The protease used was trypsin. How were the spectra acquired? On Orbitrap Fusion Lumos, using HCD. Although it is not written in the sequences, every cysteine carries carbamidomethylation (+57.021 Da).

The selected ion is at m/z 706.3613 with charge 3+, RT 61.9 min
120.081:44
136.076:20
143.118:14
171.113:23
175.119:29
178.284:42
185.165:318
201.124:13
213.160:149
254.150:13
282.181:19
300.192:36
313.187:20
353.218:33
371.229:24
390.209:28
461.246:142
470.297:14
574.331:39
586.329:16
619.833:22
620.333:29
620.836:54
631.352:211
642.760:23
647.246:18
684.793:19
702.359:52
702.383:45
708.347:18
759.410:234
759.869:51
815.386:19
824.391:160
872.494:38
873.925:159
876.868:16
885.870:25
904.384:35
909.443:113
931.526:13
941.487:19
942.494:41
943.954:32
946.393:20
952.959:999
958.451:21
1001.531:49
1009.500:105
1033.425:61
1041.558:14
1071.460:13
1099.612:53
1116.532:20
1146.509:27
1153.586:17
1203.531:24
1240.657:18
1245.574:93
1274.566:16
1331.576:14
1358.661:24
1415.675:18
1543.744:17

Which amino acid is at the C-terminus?
That is arginine (R).

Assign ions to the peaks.
175.119 → y1
390.209 → y3
461.246 → y4
574.331 → y5
631.352 → y6
702.383 → y7
759.410 → y8
872.494 → y9
1001.531 → y10
702.359 → y13++
759.869 → y14++
824.391 → y15++
873.925 → y16++
909.443 → y17++
952.959 → y18++
1009.500 → y19++
213.160 → b2
300.192 → b3
371.229 → b4
470.297 → b5
1116.532 → b10
1245.574 → b11
1358.661 → b12
1415.675 → b13
708.347 → b13++
1543.744 → b15
815.386 → y15-H2O++
943.954 → y18-H2O++
282.181 → b3-H2O
353.218 → b4-H2O
185.165 → a2
143.118 → int AV-CO
171.113 → int AV
201.124 → int LS
313.187 → int IAQ

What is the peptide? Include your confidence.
{"VLSAVEDRMDELGAGIAQSR": 0.99}

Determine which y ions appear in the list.
y1, y3, y4, y5, y6, y7, y8, y9, y10, y13, y14, y15, y16, y17, y18 and y19.